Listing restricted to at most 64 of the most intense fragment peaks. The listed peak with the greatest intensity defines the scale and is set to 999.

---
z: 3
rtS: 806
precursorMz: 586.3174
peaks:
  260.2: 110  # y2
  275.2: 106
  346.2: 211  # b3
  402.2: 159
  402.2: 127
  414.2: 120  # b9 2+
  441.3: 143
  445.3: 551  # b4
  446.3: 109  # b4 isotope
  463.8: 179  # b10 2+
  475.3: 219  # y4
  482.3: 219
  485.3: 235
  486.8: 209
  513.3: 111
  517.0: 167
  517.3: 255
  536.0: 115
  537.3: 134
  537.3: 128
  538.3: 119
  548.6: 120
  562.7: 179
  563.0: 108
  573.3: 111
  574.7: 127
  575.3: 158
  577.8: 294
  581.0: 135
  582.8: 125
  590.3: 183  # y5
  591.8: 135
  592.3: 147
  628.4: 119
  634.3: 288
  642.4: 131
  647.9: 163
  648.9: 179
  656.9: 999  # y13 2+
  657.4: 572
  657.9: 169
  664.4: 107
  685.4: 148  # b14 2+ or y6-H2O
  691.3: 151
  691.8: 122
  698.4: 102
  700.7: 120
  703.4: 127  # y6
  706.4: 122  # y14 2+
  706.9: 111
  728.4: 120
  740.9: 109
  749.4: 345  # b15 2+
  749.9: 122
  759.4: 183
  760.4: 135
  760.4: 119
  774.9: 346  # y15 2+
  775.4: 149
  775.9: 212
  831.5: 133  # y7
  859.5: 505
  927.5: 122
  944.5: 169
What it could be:
* AHHVPGGGNVKIDSQKL	0.99
Elemental formula: C76H125N25O23
Calculated monoisotopic mass: 1755.9380 Da
Mass error: -4.3 ppm
Share of listed intensity explained: 32%
Backbone bonds with an ion: 9 of 16
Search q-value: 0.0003
Protein: Microtubule-associated protein 2 (MAP2, P11137)
Protein's organism: Homo sapiens
Residues the ladder does not order: A1-H2, P5-N9, S14-Q15, K16-L17

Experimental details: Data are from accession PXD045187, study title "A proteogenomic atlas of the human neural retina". Material from Homo sapiens was analysed. Experimental condition: material: neural retina; clinical group: healthy (no visual impairment). For digestion, chymotrypsin was used. The peptides were measured on timsTOF Pro 2. Low-resolution MS/MS; allow 0.5 m/z on fragment masses.